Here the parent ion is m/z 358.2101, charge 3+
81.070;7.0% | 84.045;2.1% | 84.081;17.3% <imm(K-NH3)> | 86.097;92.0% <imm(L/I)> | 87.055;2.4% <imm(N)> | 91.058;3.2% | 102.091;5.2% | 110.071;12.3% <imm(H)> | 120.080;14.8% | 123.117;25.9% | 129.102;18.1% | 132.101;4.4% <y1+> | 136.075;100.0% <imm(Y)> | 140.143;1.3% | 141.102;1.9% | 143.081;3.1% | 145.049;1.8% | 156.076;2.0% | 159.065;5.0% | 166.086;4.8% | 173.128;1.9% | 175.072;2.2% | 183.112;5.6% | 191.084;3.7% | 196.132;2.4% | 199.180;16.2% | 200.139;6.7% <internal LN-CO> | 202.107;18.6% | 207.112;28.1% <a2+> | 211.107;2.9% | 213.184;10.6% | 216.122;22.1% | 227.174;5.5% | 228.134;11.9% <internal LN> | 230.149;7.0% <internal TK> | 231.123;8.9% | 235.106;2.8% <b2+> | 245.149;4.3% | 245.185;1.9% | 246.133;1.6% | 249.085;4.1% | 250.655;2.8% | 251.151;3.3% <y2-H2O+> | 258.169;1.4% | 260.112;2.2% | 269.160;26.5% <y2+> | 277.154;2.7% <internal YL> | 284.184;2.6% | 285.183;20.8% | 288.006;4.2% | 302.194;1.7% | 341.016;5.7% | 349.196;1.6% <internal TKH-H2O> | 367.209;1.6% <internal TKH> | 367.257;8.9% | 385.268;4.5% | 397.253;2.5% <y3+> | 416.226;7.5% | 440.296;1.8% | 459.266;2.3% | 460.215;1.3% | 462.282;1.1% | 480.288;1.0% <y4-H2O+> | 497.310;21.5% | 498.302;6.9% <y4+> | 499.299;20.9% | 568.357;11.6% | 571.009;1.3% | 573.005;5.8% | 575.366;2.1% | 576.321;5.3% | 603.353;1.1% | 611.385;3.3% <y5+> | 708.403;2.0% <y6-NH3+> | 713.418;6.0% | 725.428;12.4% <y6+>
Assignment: AYLNITKHL (99%)
Chemical formula: C50H81N13O13
Monoisotopic mass: 1071.6077 Da
Precursor error: +0.7 ppm
Matched intensity: 50%
Bonds covered: 7 of 8
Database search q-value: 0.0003
Measured neutral mass: 1071.608 Da

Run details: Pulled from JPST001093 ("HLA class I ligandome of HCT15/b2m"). Origin (species): Homo sapiens. Undigested sample; no protease applied. What were the spectra measured on? Q Exactive.